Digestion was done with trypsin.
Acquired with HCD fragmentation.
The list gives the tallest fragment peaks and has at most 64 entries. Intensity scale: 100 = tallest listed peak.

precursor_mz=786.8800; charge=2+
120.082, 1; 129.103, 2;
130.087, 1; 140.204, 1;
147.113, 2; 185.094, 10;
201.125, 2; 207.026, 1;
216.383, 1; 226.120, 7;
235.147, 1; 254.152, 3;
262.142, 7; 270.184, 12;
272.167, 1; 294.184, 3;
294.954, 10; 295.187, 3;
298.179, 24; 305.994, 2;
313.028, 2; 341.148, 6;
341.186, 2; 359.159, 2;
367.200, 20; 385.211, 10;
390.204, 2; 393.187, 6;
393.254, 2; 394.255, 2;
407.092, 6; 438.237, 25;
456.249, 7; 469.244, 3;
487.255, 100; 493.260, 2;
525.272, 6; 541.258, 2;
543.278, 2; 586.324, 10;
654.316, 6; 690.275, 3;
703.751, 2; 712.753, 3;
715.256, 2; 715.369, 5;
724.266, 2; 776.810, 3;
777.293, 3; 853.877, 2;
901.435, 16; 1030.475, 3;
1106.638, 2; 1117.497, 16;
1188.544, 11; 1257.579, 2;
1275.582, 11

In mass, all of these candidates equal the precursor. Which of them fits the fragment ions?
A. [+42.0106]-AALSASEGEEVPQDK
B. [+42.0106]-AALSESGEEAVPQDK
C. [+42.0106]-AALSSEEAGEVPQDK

(A)
Matched b and y ions per candidate: 16 for A, 10 for B and 11 for C.

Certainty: secure, 99%
Peaks accounted for: 129.103 is y1-H2O, 130.087 is y1-NH3, 147.113 is y1, 185.094 is b2, 201.125 is internal LS, 226.120 is internal PQ, 262.142 is y2, 270.184 is a3, 298.179 is b3, 341.148 is internal PQD, 367.200 is b4-H2O, 385.211 is b4, 390.204 is y3, 438.237 is b5-H2O, 456.249 is b5, 469.244 is y4-H2O, 487.255 is y4, 525.272 is b6-H2O, 543.278 is b6, 586.324 is y5, 654.316 is b7-H2O, 715.369 is y6, 901.435 is y8, 1030.475 is y9, 1117.497 is y10, 1188.544 is y11, 1257.579 is y12-H2O, 1275.582 is y12